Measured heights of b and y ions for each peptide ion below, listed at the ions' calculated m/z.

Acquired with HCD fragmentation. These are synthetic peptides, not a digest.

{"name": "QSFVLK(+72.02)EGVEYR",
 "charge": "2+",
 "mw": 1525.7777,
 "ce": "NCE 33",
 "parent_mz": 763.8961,
 "Mz": [175.12, 216.10, 338.18, 363.17, 467.22, 566.29, 623.31, 752.36, 952.47, 1065.56, 1164.63],
 "intensity": [100, 35, 25, 33, 15, 36, 38, 27, 37, 49, 16],
 "ann": ["y_1", "b_2", "y_2", "b_3", "y_3", "y_4", "y_5", "y_6", "y_7", "y_8", "y_9"]}

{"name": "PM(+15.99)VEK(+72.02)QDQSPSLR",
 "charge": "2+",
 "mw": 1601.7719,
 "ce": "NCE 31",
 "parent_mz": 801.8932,
 "Mz": [175.12, 245.10, 288.20, 344.16, 375.24, 472.29, 473.21, 566.25, 658.30, 687.38, 916.41, 930.46, 1130.58, 1131.50, 1259.62, 1315.58, 1358.69],
 "intensity": [100, 22, 11, 8, 2, 28, 13, 2, 1, 2, 11, 13, 7, 1, 13, 1, 9],
 "ann": ["y_1", "b_2", "y_2", "b_3", "y_3", "y_4", "b_4", "b_9 2+", "b_11 2+", "y_6", "b_7", "y_8", "y_9", "b_9", "y_10", "b_11", "y_11"]}

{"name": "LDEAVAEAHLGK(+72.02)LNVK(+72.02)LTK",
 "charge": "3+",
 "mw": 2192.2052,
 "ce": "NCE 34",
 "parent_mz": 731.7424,
 "Mz": [147.11, 229.12, 248.16, 358.16, 361.24, 429.20, 528.27, 561.36, 660.43, 697.92, 733.44, 774.47, 797.96, 833.48, 883.01, 887.56, 918.53, 936.44, 983.05, 1040.57, 1049.53, 1087.67, 1144.69, 1257.78, 1394.84, 1419.75, 1465.87, 1594.92, 1665.95],
 "intensity": [20, 100, 37, 38, 27, 34, 5, 35, 9, 30, 18, 21, 13, 61, 31, 25, 27, 5, 24, 18, 5, 10, 89, 49, 19, 3, 8, 5, 5],
 "ann": ["y_1", "b_2", "y_2", "b_3", "y_3", "b_4", "b_5", "y_4", "y_5", "y_11 2+", "y_12 2+", "y_6", "y_13 2+", "y_14 2+", "y_15 2+", "y_7", "y_16 2+", "b_9", "y_17 2+", "y_18 2+", "b_10", "y_8", "y_9", "y_10", "y_11", "b_13", "y_12", "y_13", "y_14"]}

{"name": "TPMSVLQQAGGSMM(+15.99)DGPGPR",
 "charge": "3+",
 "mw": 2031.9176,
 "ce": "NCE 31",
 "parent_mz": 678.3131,
 "Mz": [175.12, 199.11, 213.63, 272.17, 329.19, 330.15, 417.18, 426.25, 438.69, 482.20, 483.27, 510.72, 516.25, 539.23, 574.74, 598.29, 629.33, 638.77, 702.80, 745.33, 757.39, 852.40, 876.37, 885.45, 956.49, 963.40, 1013.51, 1020.42, 1070.53, 1077.45, 1148.48, 1157.56, 1276.54, 1517.68],
 "intensity": [44, 17, 8, 34, 17, 14, 16, 44, 36, 9, 100, 4, 65, 5, 3, 42, 58, 2, 4, 48, 40, 1, 28, 19, 2, 11, 3, 24, 2, 47, 16, 5, 7, 1],
 "ann": ["y_1", "b_2", "y_4 2+", "y_2", "y_3", "b_3", "b_4", "y_4", "y_8 2+", "y_9 2+", "y_5", "y_10 2+", "b_5", "y_11 2+", "y_12 2+", "y_6", "b_6", "y_13 2+", "y_14 2+", "y_7", "b_7", "y_17 2+", "y_8", "b_8", "b_9", "y_9", "b_10", "y_10", "b_11", "y_11", "y_12", "b_12", "y_13", "y_15"]}

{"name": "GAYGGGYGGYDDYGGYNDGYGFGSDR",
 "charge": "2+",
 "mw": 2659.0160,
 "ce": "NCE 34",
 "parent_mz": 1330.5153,
 "Mz": [175.12, 290.15, 292.13, 349.15, 377.18, 406.17, 434.20, 463.19, 581.27, 638.29, 801.35, 858.37, 973.40, 1087.44, 1133.42, 1250.51, 1307.53, 1364.55, 1527.61, 1642.64, 1757.67],
 "intensity": [46, 7, 6, 5, 7, 6, 37, 10, 13, 50, 11, 100, 18, 21, 2, 8, 12, 30, 15, 8, 5],
 "ann": ["y_1", "y_2", "b_3", "b_4", "y_3", "b_5", "y_4", "b_6", "y_5", "y_6", "y_7", "y_8", "y_9", "y_10", "b_12", "y_11", "y_12", "y_13", "y_14", "y_15", "y_16"]}

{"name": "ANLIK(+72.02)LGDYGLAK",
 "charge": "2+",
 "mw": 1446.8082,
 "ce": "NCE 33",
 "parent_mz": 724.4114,
 "Mz": [147.11, 186.09, 218.15, 299.17, 331.23, 388.26, 412.26, 449.26, 518.79, 551.32, 612.37, 666.35, 723.37, 836.45, 897.50, 1036.57, 1149.65, 1262.74],
 "intensity": [19, 100, 15, 76, 6, 19, 10, 10, 4, 31, 5, 6, 60, 63, 7, 69, 27, 4],
 "ann": ["y_1", "b_2", "y_2", "b_3", "y_3", "y_4", "b_4", "b_8 2+", "y_9 2+", "y_5", "b_5", "y_6", "y_7", "y_8", "b_8", "y_9", "y_10", "y_11"]}

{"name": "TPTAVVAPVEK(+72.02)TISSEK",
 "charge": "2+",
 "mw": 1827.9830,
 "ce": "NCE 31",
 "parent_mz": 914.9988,
 "Mz": [147.11, 199.11, 276.16, 363.19, 371.19, 450.22, 470.26, 563.30, 569.33, 583.33, 595.32, 630.84, 640.37, 664.35, 680.37, 733.91, 737.42, 765.42, 836.49, 864.47, 864.47, 993.51, 1092.58, 1189.63, 1260.67, 1359.74, 1458.81, 1529.84, 1630.89],
 "intensity": [18, 45, 12, 12, 100, 13, 78, 9, 40, 6, 19, 4, 18, 19, 3, 2, 2, 1, 2, 6, 6, 11, 3, 98, 68, 43, 19, 1, 3],
 "ann": ["y_1", "b_2", "y_2", "y_3", "b_4", "y_4", "b_5", "y_5", "b_6", "b_11 2+", "y_10 2+", "y_11 2+", "b_7", "y_6", "y_12 2+", "b_14 2+", "b_8", "y_14 2+", "b_9", "y_7", "y_16 2+", "y_8", "y_9", "y_10", "y_11", "y_12", "y_13", "y_14", "y_15"]}

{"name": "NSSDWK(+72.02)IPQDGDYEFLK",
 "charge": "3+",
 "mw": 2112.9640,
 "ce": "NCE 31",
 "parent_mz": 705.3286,
 "Mz": [147.11, 202.08, 204.14, 260.20, 404.14, 407.27, 557.76, 590.22, 606.28, 699.37, 790.34, 814.40, 854.36, 871.42, 903.42, 927.89, 986.45, 1000.47, 1000.47, 1114.51, 1211.56, 1324.64],
 "intensity": [80, 26, 17, 22, 32, 23, 1, 44, 100, 26, 16, 12, 1, 21, 12, 1, 41, 9, 9, 21, 86, 7],
 "ann": ["y_1", "b_2", "y_3 2+", "y_2", "b_4", "y_3", "y_9 2+", "b_5", "y_10 2+", "y_5", "b_6", "y_6", "b_14 2+", "y_7", "b_7", "b_15 2+", "y_8", "y_16 2+", "b_8", "y_9", "y_10", "y_11"]}

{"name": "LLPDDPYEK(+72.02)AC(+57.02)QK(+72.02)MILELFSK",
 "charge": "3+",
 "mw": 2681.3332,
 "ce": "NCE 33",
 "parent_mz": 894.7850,
 "Mz": [147.11, 227.18, 234.14, 381.21, 494.30, 554.28, 623.34, 736.42, 849.51, 943.44, 980.55, 1095.03, 1143.56, 1180.66, 1214.59, 1308.72],
 "intensity": [43, 40, 69, 74, 58, 7, 59, 93, 80, 6, 100, 5, 9, 45, 12, 24],
 "ann": ["y_1", "b_2", "y_2", "y_3", "y_4", "b_5", "y_5", "y_6", "y_7", "b_8", "y_8", "b_17 2+", "b_9", "y_9", "b_10", "y_10"]}

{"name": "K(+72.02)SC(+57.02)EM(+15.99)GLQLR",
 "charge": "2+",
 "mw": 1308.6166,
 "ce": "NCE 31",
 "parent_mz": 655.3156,
 "Mz": [175.12, 288.16, 288.20, 416.26, 511.72, 529.35, 577.23, 586.37, 733.40, 862.45],
 "intensity": [100, 53, 34, 40, 3, 6, 5, 56, 26, 35],
 "ann": ["y_1", "b_2", "y_2", "y_3", "b_8 2+", "y_4", "b_4", "y_5", "y_6", "y_7"]}

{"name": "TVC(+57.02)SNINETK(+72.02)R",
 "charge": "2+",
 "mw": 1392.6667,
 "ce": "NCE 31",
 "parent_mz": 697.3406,
 "Mz": [175.12, 201.12, 361.15, 375.24, 416.73, 476.28, 605.33, 646.82, 675.31, 719.37, 832.45, 946.50, 1033.53],
 "intensity": [32, 54, 1, 11, 1, 28, 27, 2, 2, 100, 38, 45, 73],
 "ann": ["y_1", "b_2", "b_3", "y_2", "y_6 2+", "y_3", "y_4", "y_10 2+", "b_6", "y_5", "y_6", "y_7", "y_8"]}

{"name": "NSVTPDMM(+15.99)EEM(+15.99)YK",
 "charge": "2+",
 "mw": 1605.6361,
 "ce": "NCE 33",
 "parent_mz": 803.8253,
 "Mz": [147.11, 202.08, 301.15, 310.18, 402.20, 457.21, 586.25, 603.23, 653.75, 715.30, 862.33, 993.37, 1108.40, 1205.45, 1306.50, 1405.57],
 "intensity": [14, 67, 76, 12, 35, 15, 13, 56, 15, 15, 11, 19, 18, 100, 32, 3],
 "ann": ["y_1", "b_2", "b_3", "y_2", "b_4", "y_3", "y_4", "y_9 2+", "y_10 2+", "y_5", "y_6", "y_7", "y_8", "y_9", "y_10", "y_11"]}

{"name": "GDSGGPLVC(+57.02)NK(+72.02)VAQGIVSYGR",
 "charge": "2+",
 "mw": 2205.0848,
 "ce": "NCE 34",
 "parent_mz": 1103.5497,
 "Mz": [175.12, 232.14, 260.09, 317.11, 374.13, 395.20, 471.18, 482.24, 581.30, 584.27, 683.34, 694.39, 751.41, 879.47, 945.50, 950.51, 1049.57, 1249.69, 1363.73, 1889.99],
 "intensity": [19, 25, 4, 2, 6, 19, 4, 71, 52, 27, 15, 9, 54, 38, 3, 100, 57, 27, 45, 2],
 "ann": ["y_1", "y_2", "b_3", "b_4", "b_5", "y_3", "b_6", "y_4", "y_5", "b_7", "b_8", "y_6", "y_7", "y_8", "y_17 2+", "y_9", "y_10", "y_11", "y_12", "y_17"]}

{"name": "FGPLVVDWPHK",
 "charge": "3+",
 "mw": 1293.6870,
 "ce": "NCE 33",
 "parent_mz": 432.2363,
 "Mz": [147.11, 191.12, 205.10, 284.17, 302.15, 381.22, 415.23, 567.30, 682.33, 781.40, 880.47, 993.55],
 "intensity": [12, 13, 13, 35, 13, 100, 16, 23, 16, 26, 24, 7],
 "ann": ["y_1", "y_3 2+", "b_2", "y_2", "b_3", "y_3", "b_4", "y_4", "y_5", "y_6", "y_7", "y_8"]}